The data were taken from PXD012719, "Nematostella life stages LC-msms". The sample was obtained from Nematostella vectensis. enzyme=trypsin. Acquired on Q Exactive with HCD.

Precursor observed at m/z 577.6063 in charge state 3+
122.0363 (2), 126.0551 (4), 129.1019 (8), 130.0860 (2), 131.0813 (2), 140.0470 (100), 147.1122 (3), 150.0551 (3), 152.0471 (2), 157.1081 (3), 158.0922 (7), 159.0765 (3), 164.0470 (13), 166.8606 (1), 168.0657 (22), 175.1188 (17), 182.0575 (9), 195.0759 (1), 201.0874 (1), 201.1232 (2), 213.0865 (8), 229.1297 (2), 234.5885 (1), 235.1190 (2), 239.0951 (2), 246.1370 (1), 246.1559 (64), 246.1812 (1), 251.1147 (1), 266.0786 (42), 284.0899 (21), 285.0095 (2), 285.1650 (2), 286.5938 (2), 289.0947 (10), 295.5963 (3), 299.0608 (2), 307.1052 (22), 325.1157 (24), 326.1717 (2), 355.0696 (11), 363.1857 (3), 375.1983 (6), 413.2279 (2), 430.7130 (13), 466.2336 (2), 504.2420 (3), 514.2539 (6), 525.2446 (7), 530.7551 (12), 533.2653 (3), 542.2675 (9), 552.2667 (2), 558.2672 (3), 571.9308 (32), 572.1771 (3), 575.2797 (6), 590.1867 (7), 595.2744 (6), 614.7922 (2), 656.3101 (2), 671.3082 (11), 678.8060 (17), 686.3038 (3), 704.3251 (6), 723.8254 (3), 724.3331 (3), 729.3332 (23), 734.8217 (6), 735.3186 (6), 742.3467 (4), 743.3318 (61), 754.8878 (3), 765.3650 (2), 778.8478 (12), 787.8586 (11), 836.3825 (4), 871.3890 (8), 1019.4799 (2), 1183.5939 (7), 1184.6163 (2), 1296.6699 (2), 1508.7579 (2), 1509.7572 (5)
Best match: RQQEEAEREAEEAR [99%]
PTMs: none | Formula: C67H111N25O29 | Calculated monoisotopic mass: 1729.7980 Da | Share of listed intensity explained: 46% | Backbone bonds with an ion: 13 of 13 | Protein: SH3 domain-containing protein (NEMVEDRAFT_v1g79346, A7RF47) | Organism: Nematostella vectensis | Observed mass: 1729.797 Da | Order taken from the database: none
Annotation:
y1-18 157.1081
y1-17 158.0922
y1 175.1188
int(EA) 201.0874
y2-17 229.1297
y2 246.1559
b2 285.1650
y3 375.1983
b3 413.2279
y7(2+) 430.7130
y4 504.2420
b8(2+) 514.2539
b4-17 525.2446
y9(2+) 530.7551
b4 542.2675
p-17(3+) 571.9308
y5 575.2797
y10(2+) 595.2744
b5 671.3082
b11(2+) 678.8060
y6-18 686.3038
y6 704.3251
y12(2+) 723.8254
b6-18 724.3331
b12-17(2+) 734.8217
b12-17(2+) iso1 735.3186
b6 742.3467
b12(2+) 743.3318
b13(2+) 778.8478
y13(2+) 787.8586
b7 871.3890